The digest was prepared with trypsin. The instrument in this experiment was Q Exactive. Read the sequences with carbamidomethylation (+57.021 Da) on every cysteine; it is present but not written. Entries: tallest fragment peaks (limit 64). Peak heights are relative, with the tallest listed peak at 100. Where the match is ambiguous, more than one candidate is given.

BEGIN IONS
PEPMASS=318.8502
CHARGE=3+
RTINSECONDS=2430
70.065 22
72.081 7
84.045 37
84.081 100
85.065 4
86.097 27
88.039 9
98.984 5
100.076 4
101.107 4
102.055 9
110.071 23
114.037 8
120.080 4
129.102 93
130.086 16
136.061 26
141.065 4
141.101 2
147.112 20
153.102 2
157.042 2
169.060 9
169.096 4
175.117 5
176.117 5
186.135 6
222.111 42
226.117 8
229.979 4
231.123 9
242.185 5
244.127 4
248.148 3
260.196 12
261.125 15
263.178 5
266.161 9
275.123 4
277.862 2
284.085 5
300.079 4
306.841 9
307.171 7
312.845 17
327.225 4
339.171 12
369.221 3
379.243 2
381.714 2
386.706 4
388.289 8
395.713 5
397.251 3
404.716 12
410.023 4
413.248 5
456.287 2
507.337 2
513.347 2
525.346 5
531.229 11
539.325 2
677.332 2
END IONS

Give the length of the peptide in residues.
The peptide is 8 residues long.

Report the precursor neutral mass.
Using (m/z − 1.00728) × 3, the mass is 953.529 Da.

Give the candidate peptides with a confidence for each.
EGDKHKLK (secure)

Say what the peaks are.
84.05: imm E-H2O; 84.08: imm K-NH3; 86.10: imm L/I; 88.04: imm D; 101.11: imm K; 102.06: a1; 110.07: imm H; 129.10: y1-H2O; 130.09: y1-NH3; 147.11: y1; 169.06: b2-H2O; 186.14: y3-NH3^2; 242.19: y2-H2O; 260.20: y2; 263.18: y4^2; 275.12: b5-H2O^2; 284.09: b3-H2O; 312.85: prec-H2O^3; 327.23: y5^2; 339.17: b6-H2O^2; 379.24: internal HKL; 388.29: y3; 395.71: b7-H2O^2; 404.72: b7^2; 413.25: y7^2; 507.34: y4-H2O; 525.35: y4; 677.33: b6-H2O